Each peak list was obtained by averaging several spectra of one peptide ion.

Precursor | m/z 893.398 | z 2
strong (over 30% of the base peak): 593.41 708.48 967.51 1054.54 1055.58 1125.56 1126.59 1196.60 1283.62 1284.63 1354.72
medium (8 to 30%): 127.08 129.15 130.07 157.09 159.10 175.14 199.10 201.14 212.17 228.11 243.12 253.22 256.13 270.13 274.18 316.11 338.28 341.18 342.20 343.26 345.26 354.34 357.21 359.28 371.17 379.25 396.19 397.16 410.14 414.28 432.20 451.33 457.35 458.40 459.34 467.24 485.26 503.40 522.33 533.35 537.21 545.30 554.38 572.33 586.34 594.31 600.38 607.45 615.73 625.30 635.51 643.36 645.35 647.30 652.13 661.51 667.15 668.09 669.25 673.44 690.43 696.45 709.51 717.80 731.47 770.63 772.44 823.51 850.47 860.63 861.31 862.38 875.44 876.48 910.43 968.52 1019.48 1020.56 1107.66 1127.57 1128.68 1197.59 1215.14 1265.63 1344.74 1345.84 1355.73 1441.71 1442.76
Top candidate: GSEASASAASGSDDAALYR
Estimated probability: 0.99
Other possibilities: none close
Mods: none | Formula: C71H112N22O32 | Calculated mass: 1784.7813 Da | Explained intensity: 58% | Bonds covered: 16 of 18 | Residues the ladder does not order: G1-E3
Identified fragments:
m/z 1054.54: y10+
m/z 1125.56: y11+
m/z 1283.62: y13+
m/z 967.51: y9+
m/z 1055.58: y10+ iso1
m/z 1196.60: y12+
m/z 593.41: y5+
m/z 1284.63: y13+ iso1
m/z 1126.59: y11+ iso1
m/z 1354.72: y14+
m/z 708.48: y6+
m/z 968.52: y9+ iso1
m/z 1441.71: y15+
m/z 175.14: y1+
m/z 256.13: b3-H2O+
m/z 1197.59: y12+ iso1
m/z 485.26: b6-H2O+
m/z 414.28: b5-H2O+
m/z 503.40: b6+
m/z 910.43: y8+
m/z 572.33: b7-H2O+
m/z 338.28: y2+
m/z 451.33: y3+
m/z 1355.73: y14+ iso1
m/z 345.26: b4+
m/z 690.43: y6-H2O+
m/z 274.18: b3+
m/z 876.48: b11+
m/z 522.33: y4+
m/z 127.08: b2-H2O+
m/z 1265.63: y13-H2O+
m/z 1442.76: y15+ iso1
m/z 823.51: y7+
m/z 594.31: y5+ iso1
m/z 432.20: b5+
m/z 643.36: b8-H2O+
m/z 709.51: y6+ iso1

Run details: Sample: Zea mays. Precursor fragmentation: HCD. Fragment tolerance: 0.5 m/z.